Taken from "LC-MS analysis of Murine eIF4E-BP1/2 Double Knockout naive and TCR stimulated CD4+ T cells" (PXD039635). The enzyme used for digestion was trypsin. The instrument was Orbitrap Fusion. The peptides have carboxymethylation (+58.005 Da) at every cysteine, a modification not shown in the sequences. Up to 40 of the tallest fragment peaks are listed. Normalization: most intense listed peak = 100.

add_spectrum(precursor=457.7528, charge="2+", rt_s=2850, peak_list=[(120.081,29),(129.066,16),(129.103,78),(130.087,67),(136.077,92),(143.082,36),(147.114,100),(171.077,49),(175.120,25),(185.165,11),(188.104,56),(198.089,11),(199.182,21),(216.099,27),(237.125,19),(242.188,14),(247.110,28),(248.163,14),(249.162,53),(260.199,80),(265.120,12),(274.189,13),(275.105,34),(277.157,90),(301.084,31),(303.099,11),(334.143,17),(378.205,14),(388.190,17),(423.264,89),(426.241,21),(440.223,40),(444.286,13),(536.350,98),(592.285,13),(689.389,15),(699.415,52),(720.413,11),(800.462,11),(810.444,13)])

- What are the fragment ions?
  y1 (147.11), y2 (260.20), y3 (423.26), y4 (536.35), y5 (699.42), y6 (800.46), b2 (216.10), y1-H2O (129.10), y1-NH3 (130.09), y2-H2O (242.19), b2-H2O (198.09), a2 (188.10), int(TY-CO) (237.13), int(TY-H2O) (247.11), int(YL-CO) (249.16), int(TY) (265.12), int(YL) (277.16), int(TYL) (378.21), int(YLY) (440.22), imm. Y (136.08)

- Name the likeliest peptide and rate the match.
  NTYLYLK
Chance of being right: 99%
Runners-up: -

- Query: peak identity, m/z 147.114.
  The signal at m/z 147.114 is annotated y1: the last residue (K), charge 1+.

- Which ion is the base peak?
  Ion: y1. m/z: 147.114. Corresponds to the last residue (K), charge 1+.

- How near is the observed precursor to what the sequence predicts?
  +0.1 ppm, based on a calculated m/z of 457.7527.

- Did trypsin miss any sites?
  None were missed.